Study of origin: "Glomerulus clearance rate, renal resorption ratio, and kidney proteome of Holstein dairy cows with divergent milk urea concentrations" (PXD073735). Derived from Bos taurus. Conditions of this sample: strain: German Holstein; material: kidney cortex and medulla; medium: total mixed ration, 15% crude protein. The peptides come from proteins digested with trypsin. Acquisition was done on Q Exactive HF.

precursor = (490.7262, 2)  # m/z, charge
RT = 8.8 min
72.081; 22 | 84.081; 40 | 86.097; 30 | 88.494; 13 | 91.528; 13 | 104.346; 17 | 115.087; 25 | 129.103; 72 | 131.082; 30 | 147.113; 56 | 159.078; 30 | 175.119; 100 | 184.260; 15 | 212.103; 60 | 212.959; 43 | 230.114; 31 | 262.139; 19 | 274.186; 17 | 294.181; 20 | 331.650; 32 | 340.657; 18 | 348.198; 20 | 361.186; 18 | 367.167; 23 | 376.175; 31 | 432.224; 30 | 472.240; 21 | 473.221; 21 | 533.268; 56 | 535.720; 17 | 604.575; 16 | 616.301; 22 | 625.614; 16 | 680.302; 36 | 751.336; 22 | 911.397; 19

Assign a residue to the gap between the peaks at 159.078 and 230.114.
The residue matching the gap of 71.036 is alanine (A), residue mass 71.037.

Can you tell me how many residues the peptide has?
10 amino acid residues.

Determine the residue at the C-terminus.
Arginine [R].

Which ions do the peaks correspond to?
a2 at 131.082, b2 at 159.078, y1 at 175.119, b3-H2O at 212.103, b3 at 230.114, y6-H2O^2 at 331.650, y6^2 at 340.657, y3 at 361.186, y7-H2O^2 at 367.167, y7^2 at 376.175, y4 at 432.224, y5 at 533.268, y6 at 680.302, y7 at 751.336

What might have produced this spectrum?
ASAAM(ox)TAADR
Estimated confidence: confident